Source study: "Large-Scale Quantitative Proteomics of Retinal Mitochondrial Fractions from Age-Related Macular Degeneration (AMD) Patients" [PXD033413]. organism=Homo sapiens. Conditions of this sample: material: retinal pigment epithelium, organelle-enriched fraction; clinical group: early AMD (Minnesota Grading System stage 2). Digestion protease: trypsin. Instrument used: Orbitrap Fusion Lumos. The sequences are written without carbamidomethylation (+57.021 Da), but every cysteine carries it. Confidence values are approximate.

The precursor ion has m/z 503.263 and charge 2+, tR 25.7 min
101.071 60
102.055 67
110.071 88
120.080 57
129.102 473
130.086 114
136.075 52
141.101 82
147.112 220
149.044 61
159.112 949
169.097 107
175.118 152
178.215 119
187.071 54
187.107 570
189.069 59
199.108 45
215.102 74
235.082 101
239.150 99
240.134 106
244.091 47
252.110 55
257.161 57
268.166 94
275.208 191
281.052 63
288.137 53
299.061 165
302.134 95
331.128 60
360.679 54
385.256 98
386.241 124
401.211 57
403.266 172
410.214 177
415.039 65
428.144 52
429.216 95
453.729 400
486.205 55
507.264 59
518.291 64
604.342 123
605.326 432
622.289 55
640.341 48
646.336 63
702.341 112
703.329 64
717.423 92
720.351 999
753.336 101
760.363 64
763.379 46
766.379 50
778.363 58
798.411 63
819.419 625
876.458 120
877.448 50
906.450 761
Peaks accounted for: 147.11 y1+, 275.21 y2+, 403.27 y3+, 518.29 y4+, 605.33 y5+, 720.35 y6+, 360.68 y6++, 819.42 y7+, 410.21 y7++, 906.45 y8+, 453.73 y8++, 187.11 b2+, 129.10 y1-H2O+, 130.09 y1-NH3+, 385.26 y3-H2O+, 386.24 y3-NH3+, 702.34 y6-H2O+, 703.33 y6-NH3+, 401.21 y7-H2O++, 169.10 b2-H2O+, 268.17 b3-H2O+, 159.11 a2+, 215.10 int VD, 244.09 int DQ, 257.16 int QK, 302.13 int SVD, 101.07 immonium Q
Match: VSVDSDQKK
Match probability: 0.99
Formula: C41H72N12O17; Calculated mass: 1004.5138 Da; Matched intensity: 72%; Bonds covered: 8 of 8; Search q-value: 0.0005; Precursor neutral mass: 1004.511 Da; Residues the ladder does not order: none